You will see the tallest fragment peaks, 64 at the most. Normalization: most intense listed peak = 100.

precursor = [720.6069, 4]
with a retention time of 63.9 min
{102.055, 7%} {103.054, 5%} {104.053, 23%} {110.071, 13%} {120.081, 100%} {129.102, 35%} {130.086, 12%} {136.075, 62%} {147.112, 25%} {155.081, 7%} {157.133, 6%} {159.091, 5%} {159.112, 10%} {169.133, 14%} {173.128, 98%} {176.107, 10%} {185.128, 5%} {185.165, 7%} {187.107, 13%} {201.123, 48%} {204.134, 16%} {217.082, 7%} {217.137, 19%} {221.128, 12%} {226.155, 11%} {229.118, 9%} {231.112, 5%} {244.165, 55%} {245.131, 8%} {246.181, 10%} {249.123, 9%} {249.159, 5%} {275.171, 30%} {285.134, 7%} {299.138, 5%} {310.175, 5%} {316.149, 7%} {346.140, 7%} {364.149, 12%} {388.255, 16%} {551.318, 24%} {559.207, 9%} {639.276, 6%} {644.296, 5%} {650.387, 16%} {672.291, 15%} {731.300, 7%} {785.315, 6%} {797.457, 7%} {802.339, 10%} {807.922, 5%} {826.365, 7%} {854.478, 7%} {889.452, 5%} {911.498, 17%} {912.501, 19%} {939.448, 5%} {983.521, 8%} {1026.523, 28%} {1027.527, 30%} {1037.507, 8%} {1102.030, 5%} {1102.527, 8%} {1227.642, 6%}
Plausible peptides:
  FHC(cam)NIPGLYYFAYHITVYMKDVK, fairly high
Molecular formula: C138H195N31O33S2
Monoisotopic mass: 2878.3975 Da
Intensity explained: 37%
Bond coverage: 10 of 22
Taxon: Homo sapiens
Precursor neutral mass: 2878.398 Da
Peaks accounted for:
- y1, 147.112
- y2, 246.181
- y8, 983.521
- y13++, 807.922
- y14++, 889.452
- y16++, 1027.527
- b2, 285.134
- b4, 559.207
- b5, 672.291
- b7, 826.365
- b8, 939.448
- y1-H2O, 129.102
- y1-NH3, 130.086
- a5, 644.296
- imm(M), 104.053
- imm(H), 110.071
- imm(F), 120.081
- imm(Y), 136.075
Probable co-eluting peptide: IMNGEADAMSLDGGFVYIAGK (3+), giving y2 204.134, b2 245.131, y3 275.171, y4 388.255, y5 551.318, y6 650.387, b7 731.300, y7 797.457, b8 802.339, y8 854.478, y9 911.498, y10 1026.523

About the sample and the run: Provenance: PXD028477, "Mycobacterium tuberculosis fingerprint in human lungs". Organisms in this study: Homo sapiens and Mycobacterium tuberculosis H37Rv. Recorded for this sample: material: exhaled breath condensate; extract: total protein, trypsin digest. Cleavage enzyme: trypsin. Data were collected on Q Exactive HF-X.